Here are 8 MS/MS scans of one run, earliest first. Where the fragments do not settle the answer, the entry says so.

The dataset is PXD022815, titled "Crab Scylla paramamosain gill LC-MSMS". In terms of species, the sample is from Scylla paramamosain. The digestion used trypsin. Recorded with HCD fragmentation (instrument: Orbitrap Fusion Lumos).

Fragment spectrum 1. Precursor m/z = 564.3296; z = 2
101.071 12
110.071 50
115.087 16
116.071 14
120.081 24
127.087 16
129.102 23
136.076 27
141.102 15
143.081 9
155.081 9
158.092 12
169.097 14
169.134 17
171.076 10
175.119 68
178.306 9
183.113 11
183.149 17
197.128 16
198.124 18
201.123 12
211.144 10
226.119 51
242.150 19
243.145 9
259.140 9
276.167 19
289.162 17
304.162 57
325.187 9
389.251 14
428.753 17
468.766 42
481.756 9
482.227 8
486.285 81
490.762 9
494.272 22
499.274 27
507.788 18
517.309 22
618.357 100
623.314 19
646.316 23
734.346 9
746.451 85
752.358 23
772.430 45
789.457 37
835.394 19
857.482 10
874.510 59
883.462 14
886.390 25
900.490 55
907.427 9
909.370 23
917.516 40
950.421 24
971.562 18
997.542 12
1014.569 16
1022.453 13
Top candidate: LPQK(carb)TQITR
ID confidence: probable
Fragment annotation:
101.071 12 immonium Q
110.071 50 none
115.087 16 none
116.071 14 none
120.081 24 none
127.087 16 none
129.102 23 none
136.076 27 none
141.102 15 none
143.081 9 none
155.081 9 none
158.092 12 y1-17
169.097 14 none
169.134 17 none
171.076 10 none
175.119 68 y1
178.306 9 none
183.113 11 none
183.149 17 a2
197.128 16 none
198.124 18 none
201.123 12 none
211.144 10 b2
226.119 51 none
242.150 19 none
243.145 9 none
259.140 9 y2-17
276.167 19 y2
289.162 17 none
304.162 57 none
325.187 9 none
389.251 14 y3
428.753 17 none
468.766 42 none
481.756 9 none
482.227 8 none
486.285 81 none
490.762 9 none
494.272 22 none
499.274 27 y8-17^2
507.788 18 y8^2
517.309 22 y4
618.357 100 y5
623.314 19 none
646.316 23 none
734.346 9 none
746.451 85 none
752.358 23 none
772.430 45 y6-17
789.457 37 y6
835.394 19 none
857.482 10 none
874.510 59 none
883.462 14 none
886.390 25 none
900.490 55 y7-17
907.427 9 none
909.370 23 none
917.516 40 y7
950.421 24 none
971.562 18 none
997.542 12 y8-17
1014.569 16 y8
1022.453 13 none

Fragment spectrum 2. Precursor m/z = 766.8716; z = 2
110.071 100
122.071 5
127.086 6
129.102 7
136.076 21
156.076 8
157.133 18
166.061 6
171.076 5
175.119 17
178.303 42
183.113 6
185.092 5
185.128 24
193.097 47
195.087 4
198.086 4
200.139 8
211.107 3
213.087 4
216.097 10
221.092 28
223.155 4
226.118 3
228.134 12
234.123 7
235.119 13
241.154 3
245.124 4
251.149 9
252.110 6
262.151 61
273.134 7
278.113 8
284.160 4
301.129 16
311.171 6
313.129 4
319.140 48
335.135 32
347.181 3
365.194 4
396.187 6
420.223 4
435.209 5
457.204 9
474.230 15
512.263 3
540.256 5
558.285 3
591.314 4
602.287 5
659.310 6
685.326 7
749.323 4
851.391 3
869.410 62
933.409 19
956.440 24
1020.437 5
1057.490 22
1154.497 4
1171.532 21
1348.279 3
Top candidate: LAINTSPSM(ox)QPDSR
ID confidence: confident
Fragment annotation:
110.071 100 none
122.071 5 none
127.086 6 none
129.102 7 none
136.076 21 none
156.076 8 none
157.133 18 a2
166.061 6 none
171.076 5 none
175.119 17 y1
178.303 42 none
183.113 6 none
185.092 5 none
185.128 24 b2
193.097 47 none
195.087 4 none
198.086 4 none
200.139 8 none
211.107 3 none
213.087 4 none
216.097 10 none
221.092 28 none
223.155 4 none
226.118 3 none
228.134 12 none
234.123 7 none
235.119 13 none
241.154 3 none
245.124 4 y2-17
251.149 9 none
252.110 6 none
262.151 61 y2
273.134 7 none
278.113 8 none
284.160 4 none
301.129 16 none
311.171 6 none
313.129 4 none
319.140 48 none
335.135 32 none
347.181 3 none
365.194 4 none
396.187 6 none
420.223 4 none
435.209 5 none
457.204 9 y4-17
474.230 15 y4
512.263 3 none
540.256 5 none
558.285 3 none
591.314 4 none
602.287 5 y5
659.310 6 none
685.326 7 y6-64
749.323 4 y6
851.391 3 none
869.410 62 y8-64
933.409 19 y8
956.440 24 y9-64
1020.437 5 y9
1057.490 22 y10-64
1154.497 4 none
1171.532 21 y11-64
1348.279 3 none

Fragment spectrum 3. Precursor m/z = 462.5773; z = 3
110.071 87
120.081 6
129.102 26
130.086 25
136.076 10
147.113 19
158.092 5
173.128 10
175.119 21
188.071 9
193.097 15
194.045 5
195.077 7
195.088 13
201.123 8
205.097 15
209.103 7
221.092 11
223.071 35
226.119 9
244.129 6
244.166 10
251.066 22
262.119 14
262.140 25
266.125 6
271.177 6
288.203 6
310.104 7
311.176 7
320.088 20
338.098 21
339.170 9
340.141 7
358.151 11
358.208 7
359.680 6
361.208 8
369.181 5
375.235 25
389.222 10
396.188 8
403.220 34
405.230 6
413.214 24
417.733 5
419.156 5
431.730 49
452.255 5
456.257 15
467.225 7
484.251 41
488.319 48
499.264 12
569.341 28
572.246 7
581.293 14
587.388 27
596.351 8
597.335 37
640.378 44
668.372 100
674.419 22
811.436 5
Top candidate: (fo)-IRDAIAHGYVDK
ID confidence: probable
Fragment annotation:
110.071 87 immonium H
120.081 6 none
129.102 26 y1-18
130.086 25 y1-17
136.076 10 immonium Y
147.113 19 y1
158.092 5 none
173.128 10 none
175.119 21 none
188.071 9 none
193.097 15 internal-GY-28
194.045 5 none
195.077 7 none
195.088 13 internal-HG
201.123 8 none
205.097 15 none
209.103 7 internal-AH
221.092 11 internal-GY
223.071 35 none
226.119 9 none
244.129 6 y2-18
244.166 10 none
251.066 22 none
262.119 14 none
262.140 25 y2
266.125 6 internal-AHG
271.177 6 none
288.203 6 none
310.104 7 none
311.176 7 none
320.088 20 none
338.098 21 none
339.170 9 none
340.141 7 none
358.151 11 internal-HGY
358.208 7 none
359.680 6 y6^2
361.208 8 y3
369.181 5 none
375.235 25 none
389.222 10 none
396.188 8 b3-17
403.220 34 b7^2
405.230 6 none
413.214 24 b3
417.733 5 none
419.156 5 none
431.730 49 b8^2
452.255 5 none
456.257 15 a4
467.225 7 b4-17
484.251 41 b4
488.319 48 none
499.264 12 none
569.341 28 a5
572.246 7 none
581.293 14 y5
587.388 27 none
596.351 8 none
597.335 37 b5
640.378 44 a6
668.372 100 b6
674.419 22 none
811.436 5 none

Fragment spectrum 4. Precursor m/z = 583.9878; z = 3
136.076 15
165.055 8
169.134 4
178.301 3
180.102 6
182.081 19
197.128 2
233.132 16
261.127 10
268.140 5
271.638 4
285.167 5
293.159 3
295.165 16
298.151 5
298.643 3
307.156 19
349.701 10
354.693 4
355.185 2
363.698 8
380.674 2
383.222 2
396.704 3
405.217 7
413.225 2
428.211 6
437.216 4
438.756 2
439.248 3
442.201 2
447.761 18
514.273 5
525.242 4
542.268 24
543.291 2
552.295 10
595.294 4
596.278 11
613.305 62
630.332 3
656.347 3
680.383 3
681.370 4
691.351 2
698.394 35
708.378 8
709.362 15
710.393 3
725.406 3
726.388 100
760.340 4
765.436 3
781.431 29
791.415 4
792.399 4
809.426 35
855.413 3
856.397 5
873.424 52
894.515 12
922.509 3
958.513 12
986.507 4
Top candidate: unidentified

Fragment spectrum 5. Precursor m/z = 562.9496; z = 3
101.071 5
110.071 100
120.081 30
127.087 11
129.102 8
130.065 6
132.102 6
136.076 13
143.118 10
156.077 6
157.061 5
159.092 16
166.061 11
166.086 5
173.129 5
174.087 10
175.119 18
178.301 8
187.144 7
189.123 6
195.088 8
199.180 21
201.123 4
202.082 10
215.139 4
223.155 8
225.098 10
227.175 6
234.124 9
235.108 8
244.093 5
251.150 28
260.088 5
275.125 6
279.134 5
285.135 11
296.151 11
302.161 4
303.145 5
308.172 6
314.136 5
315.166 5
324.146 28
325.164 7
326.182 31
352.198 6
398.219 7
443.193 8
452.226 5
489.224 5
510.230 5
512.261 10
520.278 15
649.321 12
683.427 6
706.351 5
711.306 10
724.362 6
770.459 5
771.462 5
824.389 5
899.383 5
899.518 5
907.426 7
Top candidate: NSLHSDGLTIHWHGL
ID confidence: confident
Fragment annotation:
101.071 5 none
110.071 100 immonium H
120.081 30 none
127.087 11 none
129.102 8 none
130.065 6 none
132.102 6 y1
136.076 13 none
143.118 10 none
156.077 6 none
157.061 5 none
159.092 16 immonium W
166.061 11 none
166.086 5 none
173.129 5 none
174.087 10 a2
175.119 18 none
178.301 8 none
187.144 7 none
189.123 6 y2
195.088 8 none
199.180 21 none
201.123 4 none
202.082 10 b2
215.139 4 none
223.155 8 none
225.098 10 none
227.175 6 none
234.124 9 none
235.108 8 none
244.093 5 none
251.150 28 none
260.088 5 internal-SDG
275.125 6 none
279.134 5 none
285.135 11 none
296.151 11 none
302.161 4 none
303.145 5 none
308.172 6 y3-18
314.136 5 none
315.166 5 b3
324.146 28 none
325.164 7 y5^2
326.182 31 y3
352.198 6 internal-TIH
398.219 7 none
443.193 8 none
452.226 5 b4
489.224 5 none
510.230 5 none
512.261 10 y4
520.278 15 none
649.321 12 y5
683.427 6 none
706.351 5 none
711.306 10 b7
724.362 6 none
770.459 5 none
771.462 5 none
824.389 5 b8
899.383 5 none
899.518 5 none
907.426 7 b9-18

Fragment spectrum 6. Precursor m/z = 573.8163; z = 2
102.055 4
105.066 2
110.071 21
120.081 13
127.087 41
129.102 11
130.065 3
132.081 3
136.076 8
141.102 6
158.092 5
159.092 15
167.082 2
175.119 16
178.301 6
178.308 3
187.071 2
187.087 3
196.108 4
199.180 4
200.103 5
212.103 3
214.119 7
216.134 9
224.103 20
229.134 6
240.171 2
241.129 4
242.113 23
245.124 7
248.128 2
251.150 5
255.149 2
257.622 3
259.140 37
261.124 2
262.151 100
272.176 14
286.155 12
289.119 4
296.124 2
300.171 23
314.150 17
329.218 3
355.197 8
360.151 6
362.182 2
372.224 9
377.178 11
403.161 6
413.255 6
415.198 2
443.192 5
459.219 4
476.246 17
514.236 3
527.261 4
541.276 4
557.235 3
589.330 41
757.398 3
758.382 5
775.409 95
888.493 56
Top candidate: SK(carb)IWLVDSR
ID confidence: probable
Fragment annotation:
102.055 4 none
105.066 2 none
110.071 21 none
120.081 13 none
127.087 41 none
129.102 11 none
130.065 3 none
132.081 3 none
136.076 8 none
141.102 6 none
158.092 5 y1-17
159.092 15 immonium W
167.082 2 none
175.119 16 y1
178.301 6 none
178.308 3 none
187.071 2 none
187.087 3 none
196.108 4 none
199.180 4 none
200.103 5 none
212.103 3 none
214.119 7 none
216.134 9 none
224.103 20 none
229.134 6 none
240.171 2 none
241.129 4 b2-18
242.113 23 b2-17
245.124 7 y2-17
248.128 2 none
251.150 5 none
255.149 2 none
257.622 3 none
259.140 37 b2
261.124 2 none
262.151 100 y2
272.176 14 internal-IW-28
286.155 12 none
289.119 4 none
296.124 2 none
300.171 23 internal-IW
314.150 17 none
329.218 3 none
355.197 8 b3-17
360.151 6 y3-17
362.182 2 none
372.224 9 b3
377.178 11 y3
403.161 6 none
413.255 6 internal-IWL
415.198 2 none
443.192 5 none
459.219 4 y4-17
476.246 17 y4
514.236 3 none
527.261 4 none
541.276 4 b4-17
557.235 3 none
589.330 41 y5
757.398 3 y6-18
758.382 5 y6-17
775.409 95 y6
888.493 56 y7

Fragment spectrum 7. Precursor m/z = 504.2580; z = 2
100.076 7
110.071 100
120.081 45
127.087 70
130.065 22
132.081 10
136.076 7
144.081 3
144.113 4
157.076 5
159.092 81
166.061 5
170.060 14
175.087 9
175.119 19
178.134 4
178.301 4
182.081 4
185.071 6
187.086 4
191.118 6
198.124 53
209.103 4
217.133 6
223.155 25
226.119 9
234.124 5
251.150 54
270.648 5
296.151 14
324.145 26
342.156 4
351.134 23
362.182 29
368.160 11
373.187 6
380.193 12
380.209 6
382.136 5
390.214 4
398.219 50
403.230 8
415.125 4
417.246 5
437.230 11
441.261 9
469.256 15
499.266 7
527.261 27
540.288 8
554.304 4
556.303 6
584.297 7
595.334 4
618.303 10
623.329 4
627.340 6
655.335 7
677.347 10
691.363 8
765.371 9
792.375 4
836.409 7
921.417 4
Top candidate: K(carb)AFLHWY
ID confidence: likely
Fragment annotation:
100.076 7 none
110.071 100 immonium H
120.081 45 immonium F
127.087 70 none
130.065 22 none
132.081 10 none
136.076 7 immonium Y
144.081 3 none
144.113 4 a1
157.076 5 none
159.092 81 immonium W
166.061 5 none
170.060 14 none
175.087 9 none
175.119 19 none
178.134 4 none
178.301 4 none
182.081 4 y1
185.071 6 none
187.086 4 none
191.118 6 none
198.124 53 none
209.103 4 none
217.133 6 none
223.155 25 none
226.119 9 b2-17
234.124 5 none
251.150 54 none
270.648 5 none
296.151 14 none
324.145 26 none
342.156 4 none
351.134 23 none
362.182 29 none
368.160 11 y2
373.187 6 b3-17
380.193 12 none
380.209 6 none
382.136 5 none
390.214 4 b3
398.219 50 internal-FLH
403.230 8 none
415.125 4 none
417.246 5 none
437.230 11 internal-LHW
441.261 9 none
469.256 15 internal-AFLH
499.266 7 none
527.261 27 none
540.288 8 none
554.304 4 none
556.303 6 none
584.297 7 internal-FLHW
595.334 4 none
618.303 10 y4
623.329 4 b5-17
627.340 6 none
655.335 7 none
677.347 10 none
691.363 8 none
765.371 9 y5
792.375 4 none
836.409 7 y6
921.417 4 none

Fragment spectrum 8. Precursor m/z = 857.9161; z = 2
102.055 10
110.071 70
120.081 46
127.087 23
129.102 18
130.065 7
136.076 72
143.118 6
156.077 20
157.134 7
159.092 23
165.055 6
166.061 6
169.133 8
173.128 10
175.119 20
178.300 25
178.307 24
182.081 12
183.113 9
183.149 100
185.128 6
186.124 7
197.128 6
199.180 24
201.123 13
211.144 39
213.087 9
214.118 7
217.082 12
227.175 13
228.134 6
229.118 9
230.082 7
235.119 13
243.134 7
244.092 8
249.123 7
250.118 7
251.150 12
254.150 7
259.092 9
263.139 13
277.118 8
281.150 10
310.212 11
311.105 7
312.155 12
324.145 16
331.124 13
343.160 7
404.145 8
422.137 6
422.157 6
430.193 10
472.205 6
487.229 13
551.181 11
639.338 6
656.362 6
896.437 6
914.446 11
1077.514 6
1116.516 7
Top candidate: LLSENVEEYM(ox)PIVY
ID confidence: likely
Alternatives: LLSENVEEYMP(ox)IVY [unlikely]
The doubt is over which residue is modified.
Fragment annotation (best match):
102.055 10 immonium E
110.071 70 none
120.081 46 none
127.087 23 none
129.102 18 none
130.065 7 none
136.076 72 immonium Y
143.118 6 none
156.077 20 none
157.134 7 none
159.092 23 none
165.055 6 none
166.061 6 none
169.133 8 none
173.128 10 none
175.119 20 none
178.300 25 none
178.307 24 none
182.081 12 y1
183.113 9 none
183.149 100 none
185.128 6 none
186.124 7 none
197.128 6 none
199.180 24 a2
201.123 13 none
211.144 39 none
213.087 9 none
214.118 7 none
217.082 12 none
227.175 13 b2
228.134 6 none
229.118 9 none
230.082 7 none
235.119 13 none
243.134 7 none
244.092 8 none
249.123 7 none
250.118 7 none
251.150 12 none
254.150 7 none
259.092 9 none
263.139 13 y2-18
277.118 8 none
281.150 10 y2
310.212 11 none
311.105 7 none
312.155 12 none
324.145 16 none
331.124 13 none
343.160 7 none
404.145 8 none
422.137 6 none
422.157 6 none
430.193 10 none
472.205 6 none
487.229 13 none
551.181 11 none
639.338 6 b6-17
656.362 6 b6
896.437 6 b8-18
914.446 11 b8
1077.514 6 b9
1116.516 7 none